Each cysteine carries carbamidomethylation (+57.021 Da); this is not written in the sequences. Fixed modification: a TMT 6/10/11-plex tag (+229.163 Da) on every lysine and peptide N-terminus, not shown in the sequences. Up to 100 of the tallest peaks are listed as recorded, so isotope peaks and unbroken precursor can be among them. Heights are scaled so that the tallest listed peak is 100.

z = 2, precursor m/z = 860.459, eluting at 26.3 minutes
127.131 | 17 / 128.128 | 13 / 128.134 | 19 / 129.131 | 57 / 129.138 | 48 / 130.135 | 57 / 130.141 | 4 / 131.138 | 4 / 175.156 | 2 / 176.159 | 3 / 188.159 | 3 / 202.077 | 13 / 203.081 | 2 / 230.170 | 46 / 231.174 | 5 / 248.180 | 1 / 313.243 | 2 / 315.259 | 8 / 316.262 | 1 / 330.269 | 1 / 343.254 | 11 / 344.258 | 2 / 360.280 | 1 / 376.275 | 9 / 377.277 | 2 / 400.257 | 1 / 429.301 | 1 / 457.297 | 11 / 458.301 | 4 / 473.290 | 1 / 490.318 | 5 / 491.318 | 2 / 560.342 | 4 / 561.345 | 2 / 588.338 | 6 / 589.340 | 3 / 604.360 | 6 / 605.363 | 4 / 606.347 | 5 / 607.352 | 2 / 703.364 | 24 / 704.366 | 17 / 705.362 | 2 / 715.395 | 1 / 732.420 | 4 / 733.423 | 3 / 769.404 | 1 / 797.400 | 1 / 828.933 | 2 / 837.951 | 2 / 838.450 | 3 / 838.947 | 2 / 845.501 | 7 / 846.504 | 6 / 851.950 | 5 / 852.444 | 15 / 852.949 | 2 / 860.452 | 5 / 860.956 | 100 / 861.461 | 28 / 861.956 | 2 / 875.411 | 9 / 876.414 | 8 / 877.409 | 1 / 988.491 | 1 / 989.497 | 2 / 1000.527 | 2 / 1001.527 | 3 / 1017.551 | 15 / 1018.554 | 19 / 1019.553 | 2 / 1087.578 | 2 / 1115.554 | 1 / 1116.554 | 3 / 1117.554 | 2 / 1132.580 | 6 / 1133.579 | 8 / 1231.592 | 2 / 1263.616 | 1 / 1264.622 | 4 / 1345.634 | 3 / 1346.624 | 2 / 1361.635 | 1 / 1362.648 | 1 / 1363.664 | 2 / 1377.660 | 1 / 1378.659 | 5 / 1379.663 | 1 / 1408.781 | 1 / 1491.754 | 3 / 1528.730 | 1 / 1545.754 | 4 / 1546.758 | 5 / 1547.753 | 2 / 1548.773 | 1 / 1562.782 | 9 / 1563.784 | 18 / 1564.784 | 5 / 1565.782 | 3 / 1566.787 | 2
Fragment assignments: 376.275 y1 +K, 490.318 y2 +N, 604.360 y3 +N, 732.420 y4 +Q, 845.501 y5 +I, 1017.551 y7 +GD, 1132.580 y8 +N(deam), 1263.616 y9 +M, 1377.660 y10 +N, 343.254 b1 +L, 457.297 b2 +N, 588.338 b3 +M, 703.364 b4 +N(deam), 875.411 b6 +GD, 988.491 b7 +I, 1116.554 b8 +Q, 473.290 y2-NH3, 715.395 y4-NH3, 1000.527 y7-NH3, 1115.554 y8-NH3, 315.259 a1, 429.301 a2, 560.342 a3, 851.950 parent-NH3²⁺, 860.452 parent²⁺, 230.170 intact tag, 127.131 reporter, 128.128 reporter, 128.134 reporter, 129.131 reporter, 129.138 reporter, 130.135 reporter, 130.141 reporter, 131.138 reporter, 231.174 intact tag 13C, 316.262 a1 13C, 344.258 b1 13C, 377.277 y1 13C, 458.301 b2 13C, 491.318 y2 13C, 561.345 a3 13C, 589.340 b3 13C, 605.363 y3 13C, 704.366 b4 13C, 733.423 y4 13C, 846.504 y5 13C, 876.414 b6 13C, 1018.554 y7 13C, 1019.553 y7 13C2, 1117.554 b8 13C
Best match: LNMN(deam)GDIQNNK (very high, 99%)
Elemental formula: C66[13C]8H124N18[15N]2O24S
Calculated mass: 1718.9027 Da
Matched intensity: 63%
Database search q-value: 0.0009
Neutral mass: 1718.903 Da

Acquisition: Derived from Chryseobacterium sp. P567. Sample details: strain: WX1; material: cells; time: 24 h; medium: doxycycline degradation medium. Proteins were subjected to digestion with trypsin. Tandem mass spectra were obtained on Orbitrap Exploris 480 by means of HCD fragmentation.